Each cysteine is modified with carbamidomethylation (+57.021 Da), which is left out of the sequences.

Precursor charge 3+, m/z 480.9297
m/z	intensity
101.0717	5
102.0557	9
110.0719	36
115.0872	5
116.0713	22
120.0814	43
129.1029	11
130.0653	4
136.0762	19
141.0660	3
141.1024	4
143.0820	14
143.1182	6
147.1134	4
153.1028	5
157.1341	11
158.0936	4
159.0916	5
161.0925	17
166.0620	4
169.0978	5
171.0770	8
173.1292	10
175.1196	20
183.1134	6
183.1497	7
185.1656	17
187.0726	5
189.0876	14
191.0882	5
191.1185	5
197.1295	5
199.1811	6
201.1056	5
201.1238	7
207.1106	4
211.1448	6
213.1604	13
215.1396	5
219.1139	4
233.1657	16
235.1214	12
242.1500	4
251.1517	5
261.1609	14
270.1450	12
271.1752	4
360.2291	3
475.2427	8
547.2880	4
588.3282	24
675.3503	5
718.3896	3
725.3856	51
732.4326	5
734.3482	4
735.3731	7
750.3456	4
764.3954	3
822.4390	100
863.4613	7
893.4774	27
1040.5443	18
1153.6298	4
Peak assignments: 822.4390 (y6) | 725.3856 (y5) | 120.0814 (imm F) | 110.0719 (imm H) | 893.4774 (y7) | 588.3282 (y4) | 175.1196 (y1) | 1040.5443 (y8) | 161.0925 (a2) | 185.1656 (VL-CO internal) | 233.1657 (LF-CO internal) | 189.0876 (b2) | 261.1609 (LF internal) | 213.1604 (VL internal) | 235.1214 (PH internal) | 270.1450 (b3-H2O) | 173.1292 (TV-CO internal) | 475.2427 (y3) | 171.0770 (b2-H2O) | 201.1238 (TV internal) | 183.1134 (TV-H2O internal) | 191.1185 (FA-CO internal) | 251.1517 (HL internal) | 169.0978 (AP internal) | 159.0916 (imm W) | 1153.6298 (y9) | 158.0936 (y1-NH3) | 141.1024 (AP-CO internal) | 219.1139 (FA internal) | 360.2291 (VLF internal)
Leading candidate: STVLFAPHLNWR - 0.99
Intensity explained: 70%; Bond coverage: 9 of 11; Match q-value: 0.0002; Protein: Glucokinase (glkA1, A0ABY3YX22); Protein positions: 109-120; Protein's organism: Streptomyces rimosus; Observed mass: 1439.767 Da; Order not fixed by the main ion series: S1-T2, N10-W11

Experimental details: Organism: Streptomyces rimosus subsp. rimosus. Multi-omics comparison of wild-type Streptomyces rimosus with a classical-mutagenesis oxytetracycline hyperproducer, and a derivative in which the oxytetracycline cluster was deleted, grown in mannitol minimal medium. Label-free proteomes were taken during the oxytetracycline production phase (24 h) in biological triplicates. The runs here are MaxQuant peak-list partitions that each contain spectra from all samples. The sample: material: cells. The sample was digested using trypsin. Spectra were acquired on Q Exactive HF. Fragment m/z values are singly charged equivalents where a charge could be assigned, and as recorded otherwise.